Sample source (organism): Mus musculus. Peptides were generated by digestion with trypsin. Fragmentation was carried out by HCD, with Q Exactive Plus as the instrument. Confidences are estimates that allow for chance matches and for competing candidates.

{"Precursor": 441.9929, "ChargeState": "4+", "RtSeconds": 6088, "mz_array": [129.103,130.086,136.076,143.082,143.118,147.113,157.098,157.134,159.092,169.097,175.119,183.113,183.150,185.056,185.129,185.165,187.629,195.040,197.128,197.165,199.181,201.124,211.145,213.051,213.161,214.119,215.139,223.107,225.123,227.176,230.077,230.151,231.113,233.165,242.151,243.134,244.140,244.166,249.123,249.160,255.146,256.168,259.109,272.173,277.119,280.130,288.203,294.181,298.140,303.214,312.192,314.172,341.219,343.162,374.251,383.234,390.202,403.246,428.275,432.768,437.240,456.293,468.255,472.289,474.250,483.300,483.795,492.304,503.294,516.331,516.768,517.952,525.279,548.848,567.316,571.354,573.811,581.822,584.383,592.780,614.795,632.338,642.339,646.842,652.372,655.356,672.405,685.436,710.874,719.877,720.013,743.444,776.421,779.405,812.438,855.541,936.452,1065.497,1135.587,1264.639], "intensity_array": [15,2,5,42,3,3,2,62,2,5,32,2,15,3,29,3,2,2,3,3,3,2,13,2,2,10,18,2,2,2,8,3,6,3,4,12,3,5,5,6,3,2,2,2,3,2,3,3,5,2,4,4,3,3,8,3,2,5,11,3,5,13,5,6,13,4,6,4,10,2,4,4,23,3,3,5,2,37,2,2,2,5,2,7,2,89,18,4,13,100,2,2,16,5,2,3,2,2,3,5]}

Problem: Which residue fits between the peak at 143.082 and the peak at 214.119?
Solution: It works out to 71.037, which fits alanine (A) (residue mass 71.037).

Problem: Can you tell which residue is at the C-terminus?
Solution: R, that is, arginine.

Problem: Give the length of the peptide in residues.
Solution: Peptide length = 15 residues.

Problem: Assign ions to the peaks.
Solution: {"b2+": 143.082, "internal AL-CO": 157.134, "y1+": 175.119, "internal AL": 185.129, "y3++": 187.629, "b3+": 214.119, "internal LE-CO": 215.139, "internal LE-H2O": 225.123, "internal LE": 243.134, "internal EF-CO": 249.123, "internal AAL": 256.168, "internal EF-H2O": 259.109, "internal EF": 277.119, "y2+": 303.214, "internal ALE": 314.172, "y3+": 374.251, "y6++": 390.202, "y10+++": 437.240, "y7++": 468.255, "y4+": 503.294, "y8-NH3++": 516.768, "y12+++": 517.952, "y8++": 525.279, "y9++": 581.822, "y5+": 632.338, "y10-NH3++": 646.842, "y10++": 655.356, "y11-H2O++": 710.874, "y11++": 719.877, "y12++": 776.421, "y6+": 779.405, "b8-H2O+": 812.438}

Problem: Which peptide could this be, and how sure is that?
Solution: AAALEFLNRFEEAKR, very high

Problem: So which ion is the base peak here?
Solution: It is y11++ at m/z 719.877: the last 11 residues (EFLNRFEEAKR), charge 2+.

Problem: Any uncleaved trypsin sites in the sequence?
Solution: missed=2; after R9 and K14.

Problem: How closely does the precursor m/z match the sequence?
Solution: The calculated m/z equals 441.9902; accordingly, the error equals +6.0 ppm.

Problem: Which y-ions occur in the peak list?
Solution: y1, y2, y3, y4, y5, y6, y7, y8, y9, y10, y11 and y12.